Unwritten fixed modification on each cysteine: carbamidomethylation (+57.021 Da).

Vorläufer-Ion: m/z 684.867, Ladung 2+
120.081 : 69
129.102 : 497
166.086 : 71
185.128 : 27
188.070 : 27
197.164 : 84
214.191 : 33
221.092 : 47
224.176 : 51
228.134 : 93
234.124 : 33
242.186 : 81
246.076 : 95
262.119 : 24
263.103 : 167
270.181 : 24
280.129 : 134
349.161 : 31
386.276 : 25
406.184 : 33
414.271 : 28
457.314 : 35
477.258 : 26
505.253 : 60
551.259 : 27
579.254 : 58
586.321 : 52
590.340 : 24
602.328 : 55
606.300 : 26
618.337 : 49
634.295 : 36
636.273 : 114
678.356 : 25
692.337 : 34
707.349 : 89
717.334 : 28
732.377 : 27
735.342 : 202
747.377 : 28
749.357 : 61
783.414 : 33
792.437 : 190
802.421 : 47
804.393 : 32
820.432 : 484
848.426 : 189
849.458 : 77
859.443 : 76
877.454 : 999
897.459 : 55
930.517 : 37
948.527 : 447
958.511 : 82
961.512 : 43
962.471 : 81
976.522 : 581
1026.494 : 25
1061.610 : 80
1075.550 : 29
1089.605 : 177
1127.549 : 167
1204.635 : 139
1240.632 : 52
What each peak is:
| m/z | ion |
|---|---|
| 120.081 | imm. F |
| 166.086 | y(1) |
| 214.191 | a(2) |
| 224.176 | b(2)-H2O |
| 228.134 | int. IN |
| 242.186 | b(2) |
| 262.119 | y(2)-H2O |
| 263.103 | y(2)-NH3 |
| 270.181 | int. GVI |
| 280.129 | y(2) |
| 349.161 | int. GGPH |
| 586.321 | b(6) |
| 602.328 | b(12)^2+ |
| 618.337 | int. PHGVIN |
| 783.414 | y(7) |
| 792.437 | a(8) |
| 802.421 | b(8)-H2O |
| 820.432 | b(8) |
| 849.458 | a(9) |
| 859.443 | b(9)-H2O |
| 877.454 | b(9) |
| 897.459 | y(9) |
| 948.527 | a(10) |
| 958.511 | b(10)-H2O |
| 976.522 | b(10) |
| 1026.494 | y(10) |
| 1061.610 | a(11) |
| 1089.605 | b(11) |
| 1127.549 | y(11) |
| 1240.632 | y(12) |
Proposed sequence: KLTEGGPHGVINF (confidence 0.99)
Modified residues: none
Molecular formula: C62H97N17O18
Calculated mass: 1367.7197 Da
Intensity explained: 66%
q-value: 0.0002
Observed mass: 1367.719 Da
Peptide ends: one end was not made by the enzyme

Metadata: The sample comes from Caenorhabditis elegans. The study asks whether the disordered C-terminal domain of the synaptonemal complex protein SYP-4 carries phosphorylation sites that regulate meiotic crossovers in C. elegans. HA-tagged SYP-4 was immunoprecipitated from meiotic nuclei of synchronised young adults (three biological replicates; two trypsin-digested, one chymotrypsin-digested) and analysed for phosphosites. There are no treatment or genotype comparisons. Recorded for this sample: strain: syp-4::ha(ie29); gfp::cosa-1(meIs8); genotype: HA-tagged SYP-4, GFP-tagged COSA-1; material: meiotic nuclei from germline; time: young adult (48 hours after L1); medium: peptone-enriched nematode growth medium with E. coli OP50; treatment: bait: anti-HA antibody (SYP-4::HA); extract: anti-HA immunoprecipitation, in-gel digestion. Proteins were subjected to digestion with chymotrypsin.